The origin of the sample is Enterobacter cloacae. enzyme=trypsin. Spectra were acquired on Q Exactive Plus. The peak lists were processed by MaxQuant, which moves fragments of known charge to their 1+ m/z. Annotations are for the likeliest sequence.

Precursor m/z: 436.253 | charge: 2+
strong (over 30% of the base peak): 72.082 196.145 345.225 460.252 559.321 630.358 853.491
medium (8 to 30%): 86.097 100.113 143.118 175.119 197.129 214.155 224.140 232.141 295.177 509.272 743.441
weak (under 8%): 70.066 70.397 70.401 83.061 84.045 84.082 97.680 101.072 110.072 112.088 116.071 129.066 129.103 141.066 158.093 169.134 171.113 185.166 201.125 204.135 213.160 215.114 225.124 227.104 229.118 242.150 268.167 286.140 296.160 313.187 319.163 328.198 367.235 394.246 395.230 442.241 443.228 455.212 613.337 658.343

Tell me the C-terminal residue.
That is arginine (R).

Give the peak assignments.
immonium V = 72.08 | immonium Q-NH3 = 84.05 | immonium L/I = 86.10 | a1 = 101.07 | immonium R-NH3 = 112.09 | internal AV-CO = 143.12 | y1-NH3 = 158.09 | internal AV = 171.11 | y1 = 175.12 | internal DI-CO = 201.13 | a2 = 214.16 | y2-NH3 = 215.11 | b2-H2O = 224.14 | b2-NH3 = 225.12 | internal DI = 229.12 | y2 = 232.14 | b2 = 242.15 | internal AVD = 286.14 | b3-H2O = 295.18 | b3-NH3 = 296.16 | b3 = 313.19 | y3-NH3 = 328.20 | y3 = 345.23 | b4-H2O = 394.25 | b4-NH3 = 395.23 | y4-H2O = 442.24 | y4-NH3 = 443.23 | y4 = 460.25 | b5-H2O = 509.27 | y5 = 559.32 | y6-NH3 = 613.34 | y6 = 630.36 | y7 = 743.44

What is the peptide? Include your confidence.
QLAVDIGR
Match confidence: 0.99